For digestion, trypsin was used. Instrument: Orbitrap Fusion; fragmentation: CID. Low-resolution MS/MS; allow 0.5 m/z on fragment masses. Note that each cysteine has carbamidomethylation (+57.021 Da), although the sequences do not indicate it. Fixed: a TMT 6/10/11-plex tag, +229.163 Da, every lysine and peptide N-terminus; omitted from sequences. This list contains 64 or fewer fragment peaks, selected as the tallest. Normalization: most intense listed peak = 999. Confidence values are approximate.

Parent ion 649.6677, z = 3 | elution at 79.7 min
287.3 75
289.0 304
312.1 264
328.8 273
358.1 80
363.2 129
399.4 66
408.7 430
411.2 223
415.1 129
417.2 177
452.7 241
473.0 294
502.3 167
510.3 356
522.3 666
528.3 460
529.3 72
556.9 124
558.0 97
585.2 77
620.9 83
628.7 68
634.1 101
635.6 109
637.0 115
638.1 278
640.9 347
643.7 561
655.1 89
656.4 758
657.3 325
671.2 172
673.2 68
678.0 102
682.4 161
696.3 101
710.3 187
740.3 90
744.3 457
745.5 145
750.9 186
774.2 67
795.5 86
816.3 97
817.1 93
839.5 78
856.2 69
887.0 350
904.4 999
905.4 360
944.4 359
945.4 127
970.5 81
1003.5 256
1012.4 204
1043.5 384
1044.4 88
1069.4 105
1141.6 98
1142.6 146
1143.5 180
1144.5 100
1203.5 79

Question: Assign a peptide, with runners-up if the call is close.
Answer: QGLQCQVCSFVVHR
Certainty: 99%

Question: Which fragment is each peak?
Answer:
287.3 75 ?
289.0 304 ?
312.1 264 y2+
328.8 273 ?
358.1 80 b1+
363.2 129 ?
399.4 66 ?
408.7 430 b5++
411.2 223 y3+
415.1 129 b2+
417.2 177 ?
452.7 241 y7++
473.0 294 ?
502.3 167 y8++
510.3 356 y4+
522.3 666 b7++
528.3 460 b3+
529.3 72 b3+ isotope
556.9 124 ?
558.0 97 ?
585.2 77 ?
620.9 83 ?
628.7 68 ?
634.1 101 ?
635.6 109 ?
637.0 115 ?
638.1 278 ?
640.9 347 ?
643.7 561 precursor-H2O+++
655.1 89 ?
656.4 758 b4+
657.3 325 y5+
671.2 172 ?
673.2 68 ?
678.0 102 ?
682.4 161 ?
696.3 101 ?
710.3 187 y11++ or b10-H2O++
740.3 90 ?
744.3 457 y6+
745.5 145 y6+ isotope
750.9 186 ?
774.2 67 ?
795.5 86 y13++
816.3 97 b5+
817.1 93 ?
839.5 78 ?
856.2 69 ?
887.0 350 b13++
904.4 999 y7+
905.4 360 y7+ isotope
944.4 359 b6+
945.4 127 b6+ isotope
970.5 81 ?
1003.5 256 y8+
1012.4 204 ?
1043.5 384 b7+
1044.4 88 b7+ isotope
1069.4 105 ?
1141.6 98 ?
1142.6 146 ?
1143.5 180 ?
1144.5 100 ?
1203.5 79 b8+